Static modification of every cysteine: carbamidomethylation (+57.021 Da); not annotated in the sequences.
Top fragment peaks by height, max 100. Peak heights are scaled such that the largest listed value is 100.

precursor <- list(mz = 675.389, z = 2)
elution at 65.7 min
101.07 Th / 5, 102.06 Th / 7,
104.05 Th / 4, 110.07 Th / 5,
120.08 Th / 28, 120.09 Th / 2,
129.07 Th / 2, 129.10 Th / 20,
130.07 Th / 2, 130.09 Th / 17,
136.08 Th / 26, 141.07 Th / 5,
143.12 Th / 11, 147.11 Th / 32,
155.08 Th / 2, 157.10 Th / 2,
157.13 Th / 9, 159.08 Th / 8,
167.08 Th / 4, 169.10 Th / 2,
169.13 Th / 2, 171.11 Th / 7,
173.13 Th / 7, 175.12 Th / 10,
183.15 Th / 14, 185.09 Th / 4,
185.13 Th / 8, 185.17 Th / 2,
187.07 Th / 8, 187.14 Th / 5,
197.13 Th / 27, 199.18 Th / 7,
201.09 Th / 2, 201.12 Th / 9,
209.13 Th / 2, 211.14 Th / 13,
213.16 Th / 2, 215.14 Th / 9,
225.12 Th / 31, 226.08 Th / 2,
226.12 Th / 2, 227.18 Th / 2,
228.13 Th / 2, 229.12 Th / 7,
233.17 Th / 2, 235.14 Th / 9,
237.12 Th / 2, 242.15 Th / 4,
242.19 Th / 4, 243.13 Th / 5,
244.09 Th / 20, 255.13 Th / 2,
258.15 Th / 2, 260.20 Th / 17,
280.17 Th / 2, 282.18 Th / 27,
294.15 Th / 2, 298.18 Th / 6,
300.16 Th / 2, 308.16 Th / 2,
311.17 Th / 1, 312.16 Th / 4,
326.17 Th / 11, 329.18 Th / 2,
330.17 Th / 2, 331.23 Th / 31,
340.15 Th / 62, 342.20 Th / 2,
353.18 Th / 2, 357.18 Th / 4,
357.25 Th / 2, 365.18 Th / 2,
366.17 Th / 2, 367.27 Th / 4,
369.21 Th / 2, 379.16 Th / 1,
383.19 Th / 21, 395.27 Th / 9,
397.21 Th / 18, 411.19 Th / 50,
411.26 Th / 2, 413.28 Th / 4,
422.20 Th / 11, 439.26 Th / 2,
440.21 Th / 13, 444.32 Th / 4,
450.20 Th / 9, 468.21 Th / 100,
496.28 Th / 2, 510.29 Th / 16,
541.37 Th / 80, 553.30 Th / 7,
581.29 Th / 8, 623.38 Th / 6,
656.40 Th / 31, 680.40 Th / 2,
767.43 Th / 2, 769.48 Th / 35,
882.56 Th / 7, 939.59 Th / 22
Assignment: (pyro)-QLDAGLIDPIALK [very strong, 99%]
Molecular formula: C62H104N14O19 | Calculated monoisotopic mass: 1348.7602 Da | Bond coverage: 11 of 12 | Protein match: O-antigen ligase WaaL (waaL, B6EPB7) | Species: Aliivibrio salmonicida | Observed mass: 1348.763 Da | Stretches of unproven order: Q1-L2
Assignments: y(1) at 147.11, y(2) at 260.20, y(3) at 331.23, y(4) at 444.32, y(5) at 541.37, y(6) at 656.40, y(7) at 769.48, y(8) at 882.56, y(9) at 939.59, b(2) at 225.12, b(3) at 340.15, b(4) at 411.19, b(5) at 468.21, b(6) at 581.29, y(1)-H2O at 129.10, y(1)-NH3 at 130.09, y(2)-H2O at 242.19, b(5)-H2O at 450.20, a(2) at 197.13, a(3) at 312.16, a(4) at 383.19, a(5) at 440.21, a(6) at 553.30, internal-AG at 129.07, internal-GL-CO at 143.12, internal-IA-CO at 157.13, internal-DA-CO at 159.08, internal-GL at 171.11, internal-PI-CO at 183.15, internal-IA at 185.13, internal-DA at 187.07, internal-LI-CO at 199.18, internal-LD-CO at 201.12, internal-PI at 211.14, internal-LI at 227.18, internal-LD at 229.12, internal-AGL at 242.15, internal-DAG at 244.09, internal-PIA at 282.18, internal-LDA at 300.16, internal-IDP at 326.17, internal-LID at 342.20, internal-LDAG at 357.18, internal-PIAL at 395.27, internal-DPIA at 397.21, internal-LIDP at 439.26, imm(Q) at 101.07

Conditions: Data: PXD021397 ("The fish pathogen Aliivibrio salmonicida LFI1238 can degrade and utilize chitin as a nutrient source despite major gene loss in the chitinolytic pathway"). Organism: Aliivibrio salmonicida LFI1238. Conditions of this sample: strain: LFI1238; medium: minimal medium with 1% beta-chitin as sole carbon source; time: mid-exponential phase. The proteins underwent trypsin digestion. Tandem mass spectra were obtained on Q Exactive by means of HCD fragmentation.